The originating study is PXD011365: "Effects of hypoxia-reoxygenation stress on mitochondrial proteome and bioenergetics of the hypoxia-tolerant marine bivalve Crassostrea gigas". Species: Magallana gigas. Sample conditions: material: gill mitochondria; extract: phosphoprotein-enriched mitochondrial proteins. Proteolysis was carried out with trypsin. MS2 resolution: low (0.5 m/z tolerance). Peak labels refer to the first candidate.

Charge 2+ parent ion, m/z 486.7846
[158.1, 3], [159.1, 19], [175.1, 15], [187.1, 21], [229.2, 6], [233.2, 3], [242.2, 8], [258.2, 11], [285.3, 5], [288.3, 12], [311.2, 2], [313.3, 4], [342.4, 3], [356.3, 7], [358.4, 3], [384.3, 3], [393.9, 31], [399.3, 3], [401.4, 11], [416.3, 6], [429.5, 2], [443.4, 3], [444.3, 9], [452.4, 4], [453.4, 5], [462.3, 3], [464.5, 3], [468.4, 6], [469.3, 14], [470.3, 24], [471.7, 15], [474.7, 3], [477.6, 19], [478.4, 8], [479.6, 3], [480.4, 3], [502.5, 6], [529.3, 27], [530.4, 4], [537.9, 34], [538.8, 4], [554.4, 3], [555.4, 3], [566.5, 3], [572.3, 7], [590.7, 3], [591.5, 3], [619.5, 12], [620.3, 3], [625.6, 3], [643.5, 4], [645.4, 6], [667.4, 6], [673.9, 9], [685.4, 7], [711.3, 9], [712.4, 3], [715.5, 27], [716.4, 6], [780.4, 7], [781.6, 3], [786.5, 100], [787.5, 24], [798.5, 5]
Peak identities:
- y(1)-NH3, 158.1
- y(1), 175.1
- b(2), 187.1
- b(3), 258.2
- y(2), 288.3
- y(3)-NH3, 384.3
- y(6)++, 393.9
- y(3), 401.4
- b(4), 444.3
- y(4), 529.3
- y(4) M+1, 530.4
- b(5)-H2O, 554.4
- b(5), 572.3
- b(6)-H2O, 667.4
- b(6), 685.4
- y(5), 715.5
- y(5) M+1, 716.4
- b(7)-H2O, 780.4
- y(6), 786.5
- y(6) M+1, 787.5
- b(7), 798.5
Best candidate: SVAWQLIR [99%]
Mods: none | Calculated mass: 971.5553 Da | Error: -0.6 ppm | Neutral mass: 971.555 Da | Order not shown by the fragments: S1-V2